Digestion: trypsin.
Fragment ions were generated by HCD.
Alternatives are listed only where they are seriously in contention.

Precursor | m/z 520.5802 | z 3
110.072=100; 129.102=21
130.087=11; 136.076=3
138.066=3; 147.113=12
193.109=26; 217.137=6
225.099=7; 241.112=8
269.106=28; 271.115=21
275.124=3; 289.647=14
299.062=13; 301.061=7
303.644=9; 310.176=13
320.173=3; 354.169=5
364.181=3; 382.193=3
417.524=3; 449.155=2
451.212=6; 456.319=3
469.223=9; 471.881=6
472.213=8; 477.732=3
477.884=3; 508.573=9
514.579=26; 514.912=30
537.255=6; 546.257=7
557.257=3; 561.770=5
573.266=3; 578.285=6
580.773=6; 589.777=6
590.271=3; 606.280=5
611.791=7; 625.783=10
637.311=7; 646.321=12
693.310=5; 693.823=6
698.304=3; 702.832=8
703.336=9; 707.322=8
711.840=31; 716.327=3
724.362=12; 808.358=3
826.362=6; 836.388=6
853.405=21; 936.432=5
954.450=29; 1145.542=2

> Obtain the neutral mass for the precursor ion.
Evaluating 3 × (m/z − 1.00728) gives 1558.719 Da.

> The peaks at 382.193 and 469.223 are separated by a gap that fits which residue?
Observed difference: 87.030. Matching residue: serine (S). Residue mass: 87.032.

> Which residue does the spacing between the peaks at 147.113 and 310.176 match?
Taking the difference yields 163.063, in agreement with tyrosine (Y), residue mass 163.063.

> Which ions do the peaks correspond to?
- y1 +K, 147.113
- y2 +Y, 310.176
- y5 +ERE, 724.362
- y6 +E, 853.405
- y7 +T, 954.450
- y7^2, 477.732
- y8^2 +H, 546.257
- y9^2 +S, 589.777
- y10^2 +L, 646.321
- y11^2 +M, 711.840
- b2 +HM, 269.106
- b3 +L, 382.193
- b4 +S, 469.223
- b5 +H, 606.280
- b5^2, 303.644
- b6 +T, 707.322
- b6^2, 354.169
- b10^2, 625.783
- y1-18, 129.102
- y1-17, 130.087
- y4-17, 578.285
- y4-17^2, 289.647
- y7-18, 936.432
- y8-18^2, 537.255
- y9-18^2, 580.773
- y10-18^2, 637.311
- y11-18^2, 702.832
- b3-18, 364.181
- b4-18, 451.212
- b11-18^2, 698.304
- a2, 241.112
- prec-18^3, 514.579
- prec-17^3, 514.912
- SH internal, 225.099
- imm. H, 110.072
- imm. Y, 136.076
- y11-18^2 isotope, 703.336

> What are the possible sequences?
HMLSHTEEREYK, near certain, 99%

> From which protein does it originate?
Histone-lysine N-methyltransferase MECOM (MECOM, Q03112), residues 281 to 292.

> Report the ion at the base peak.
m/z 110.072 is labelled imm. H, which refers to the immonium ion of histidine.

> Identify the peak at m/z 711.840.
m/z 711.840 is identified as y11^2, representing the last 11 residues (MLSHTEEREYK), charge 2+.

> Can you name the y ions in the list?
y1, y2, y5, y6, y7, y8, y9, y10 and y11.